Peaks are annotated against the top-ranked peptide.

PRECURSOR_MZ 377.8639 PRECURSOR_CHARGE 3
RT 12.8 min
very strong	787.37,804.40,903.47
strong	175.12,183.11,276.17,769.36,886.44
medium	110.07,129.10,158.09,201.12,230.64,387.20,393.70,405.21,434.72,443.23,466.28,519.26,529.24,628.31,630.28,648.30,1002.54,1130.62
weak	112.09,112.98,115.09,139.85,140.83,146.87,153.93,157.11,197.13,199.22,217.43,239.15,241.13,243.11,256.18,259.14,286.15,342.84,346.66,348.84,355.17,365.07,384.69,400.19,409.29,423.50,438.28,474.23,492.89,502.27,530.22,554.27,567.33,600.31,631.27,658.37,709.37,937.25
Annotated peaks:
y1 +R: 175.12
y2 +T: 276.17
y3 +E: 405.21
y4 +N: 519.26
y5 +E: 648.30
y6 +R: 804.40
y7 +V: 903.47
y8 +V: 1002.54
y1-H2O: 157.11
y1-NH3: 158.09
y2-NH3: 259.14
y3-H2O: 387.20
y5-H2O: 630.28
y5-NH3: 631.27
y6-NH3: 787.37
y6-H2O²⁺: 393.70
y7-NH3: 886.44
y7-H2O²⁺: 443.23
b4-H2O: 466.28
b6-H2O: 709.37
a2: 201.12
internal VR: 256.18
internal RE: 286.15
internal REN: 400.19
internal RENE: 529.24
immonium R-NH3: 112.09
Putative IDs:
- EVVRENETR (very strong)
Mods: none
Molecular formula: C45H78N16O18
Monoisotopic mass: 1130.5680 Da
Precursor mass error: +1.7 ppm
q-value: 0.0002
Source protein: Interferon-induced GTP-binding protein Mx2 (MX2, P20592)
Neutral mass: 1130.570 Da
Order not shown by the fragments: none

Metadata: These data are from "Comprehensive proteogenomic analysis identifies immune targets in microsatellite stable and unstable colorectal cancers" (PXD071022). The sample was taken from Homo sapiens. Conditions of this sample: material: primary tumor tissue (colon); clinical group: colorectal adenocarcinoma; extract: HLA class I peptides (W6/32 immunoprecipitation). The workflow contained no protease digestion step. For these measurements the instrument was Orbitrap Ascend.